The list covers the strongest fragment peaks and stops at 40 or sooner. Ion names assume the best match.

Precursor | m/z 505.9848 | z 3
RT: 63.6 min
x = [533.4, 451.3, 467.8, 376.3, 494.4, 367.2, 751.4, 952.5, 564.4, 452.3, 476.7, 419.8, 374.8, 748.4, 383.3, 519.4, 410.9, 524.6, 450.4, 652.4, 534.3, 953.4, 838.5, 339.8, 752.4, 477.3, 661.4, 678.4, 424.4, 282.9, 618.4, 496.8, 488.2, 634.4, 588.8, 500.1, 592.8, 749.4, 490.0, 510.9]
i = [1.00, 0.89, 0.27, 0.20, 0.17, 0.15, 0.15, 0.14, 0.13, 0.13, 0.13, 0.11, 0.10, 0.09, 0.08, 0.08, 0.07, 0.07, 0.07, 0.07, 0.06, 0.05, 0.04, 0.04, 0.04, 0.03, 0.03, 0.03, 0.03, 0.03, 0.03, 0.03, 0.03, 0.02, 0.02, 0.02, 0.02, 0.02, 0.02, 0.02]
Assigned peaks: 533.4 -> b7 2+; 451.3 -> y1; 467.8 -> b6-H2O 2+; 376.3 -> a1 or b4 2+; 367.2 -> b4-H2O 2+; 751.4 -> b4; 952.5 -> b6; 564.4 -> y2; 452.3 -> y1 isotope; 476.7 -> b6 2+; 419.8 -> b5 2+; 748.4 -> y4-NH3; 383.3 -> y4 2+; 652.4 -> b3; 953.4 -> b6 isotope; 838.5 -> b5; 339.8 -> y3 2+; 752.4 -> b4 isotope; 661.4 -> y3-NH3; 678.4 -> y3; 634.4 -> b3-H2O; 749.4 -> y4-NH3 isotope
Candidate sequences:
1. (tmtpro)-VFTVSNIK(tmtpro) (99%)
PTMs: a TMTpro tag on the N-terminus and a TMTpro tag on K8 | Elemental formula: C58[13C]14H120N12[15N]4O18 | Theoretical neutral mass: 1514.9318 Da | Intensity explained: 81% | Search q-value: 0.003 | From protein: Synaptic vesicle glycoprotein 2B (SV2B, Q7L1I2) | Neutral mass: 1514.933 Da

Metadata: Source species: Homo sapiens. The sample: material: retina (macular punch inferior to fovea); mixed in multiplex: post-mortem interval 12 h and 18 h, 7 donors; fraction: high pH fraction 35% acetonitrile. Cleavage enzyme: trypsin. The mass spectrometer used was Orbitrap Eclipse, with CID as the fragmentation method. Fragment m/z values are accurate only to about 0.5.